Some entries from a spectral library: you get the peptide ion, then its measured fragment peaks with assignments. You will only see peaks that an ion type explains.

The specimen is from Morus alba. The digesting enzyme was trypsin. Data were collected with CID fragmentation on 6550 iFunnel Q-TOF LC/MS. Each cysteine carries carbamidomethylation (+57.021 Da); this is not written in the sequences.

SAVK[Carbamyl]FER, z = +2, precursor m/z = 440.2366
72.079 22 immonium V
84.043 8 immonium E-H2O
131.080 93 a2
159.075 84 b2
175.116 23 y1
215.123 10 b4^2
258.143 55 b3
303.158 10 y4-NH3^2
304.162 38 y2
361.203 100 y5^2
396.722 17 y6^2
412.213 8 b4-NH3
429.245 15 b4
431.723 38 prec-NH3^2
451.229 24 y3
605.304 13 y4-NH3
622.326 55 y4
704.385 36 y5-NH3
721.405 27 y5
792.427 12 y6
Probability: 90%

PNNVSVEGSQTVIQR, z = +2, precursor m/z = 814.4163
70.065 64 immonium P
72.081 14 immonium V
175.118 15 y1
212.100 61 b2
303.181 64 y2
326.145 74 b3
416.261 27 y3
593.310 29 b6-H2O
599.345 13 y5-NH3
616.385 18 y5
723.326 25 b7-NH3
797.385 27 b8
805.913 45 prec-NH3^2
994.457 14 b10-H2O
1017.528 100 y9
1116.587 15 y10
1185.634 15 y11-H2O
1203.637 87 y11
Probability: 90%

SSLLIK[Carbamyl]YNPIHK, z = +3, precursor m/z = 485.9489
84.080 16 immonium K-NH3
86.096 100 immonium L/I
129.103 7 y1-H2O
130.087 12 y1-NH3
147.076 25 a2
147.112 20 y1
175.069 55 b2
201.123 13 int(SL)
270.143 22 b3-H2O
278.112 13 int(YN)
288.153 7 b3
398.273 7 int(LIK[Carbamyl])
471.767 13 y7^2
479.938 10 prec-H2O^3
480.279 13 prec-NH3^3
494.308 24 y4
514.324 6 b5
519.785 8 y8-NH3^2
528.304 32 y8^2
584.843 33 y9^2
608.343 7 y5
632.873 12 y10-NH3^2
641.394 13 y10^2
684.901 14 y11^2
771.411 12 y6
Probability: 90%